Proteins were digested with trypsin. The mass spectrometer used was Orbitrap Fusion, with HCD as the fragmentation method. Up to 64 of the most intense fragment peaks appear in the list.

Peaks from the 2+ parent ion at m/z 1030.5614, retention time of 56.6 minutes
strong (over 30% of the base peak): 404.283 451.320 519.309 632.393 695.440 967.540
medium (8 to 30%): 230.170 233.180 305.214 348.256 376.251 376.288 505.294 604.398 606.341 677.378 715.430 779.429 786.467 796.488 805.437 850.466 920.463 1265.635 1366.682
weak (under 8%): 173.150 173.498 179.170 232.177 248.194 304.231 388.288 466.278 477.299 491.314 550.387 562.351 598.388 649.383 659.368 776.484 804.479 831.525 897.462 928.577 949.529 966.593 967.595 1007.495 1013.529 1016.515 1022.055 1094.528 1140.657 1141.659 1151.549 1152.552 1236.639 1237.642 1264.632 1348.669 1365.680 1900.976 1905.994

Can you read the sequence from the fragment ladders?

The neutral mass of the precursor (m/z 1030.5614, 2+) is 2059.108 Da.

y-ion ladder, read starting at the C-terminus, from H2O plus a proton (19.018):
y1 451.320: +432.302 = K(+304.21)
y2 598.388: +147.068 = F
y3 695.440: +97.052 = P
y4 796.488: +101.048 = T
y6 966.593: +170.105 = tentatively A + V, or G + L/I, order unknown
y8 1140.657: +174.064 = a mass that would fit S + S
Step from the last y ion to MH+: 919.46 = a gap that this step does not resolve

Here is the b series, read from the N-terminus and starting from a proton (1.007):
b1 376.251: +375.244 = A with the terminal +304.21
b2 505.294: +129.043 = E
b3 606.341: +101.047 = T
b4 677.378: +71.037 = A
b5 805.437: +128.059 = Q
b6 920.463: +115.026 = D
b7 1007.495: +87.032 = S
b8 1094.528: +87.033 = S
b9 1151.549: +57.021 = G
b10 1264.632: +113.083 = L/I
b11 1365.680: +101.048 = T
Beyond the last b ion, up to the whole peptide (MH+, less water): 676.42 = a gap that this step does not resolve

Answer: the peptide is [TMTpro]-AETAQDSSGLTPFK[TMTpro], with calculated mass 2059.108 Da. Caveat: nothing in these steps tells L from I.

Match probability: 0.99
Interpreted peaks: y1 = 451.320; y2 = 598.388; y3 = 695.440; y4 = 796.488; y6 = 966.593; y8 = 1140.657; b1 = 376.251; b2 = 505.294; b3 = 606.341; b4 = 677.378; b5 = 805.437; b6 = 920.463; b7 = 1007.495; b8 = 1094.528; b9 = 1151.549; b10 = 1264.632; b11 = 1365.680; b4-H2O = 659.368; a1 = 348.256; a2 = 477.299; a4 = 649.383; a10 = 1236.639; precursor-NH3^2+ = 1022.055; intact tag = 305.214; y6 isotope = 967.595; b9 isotope = 1152.552; a10 isotope = 1237.642; b10 isotope = 1265.635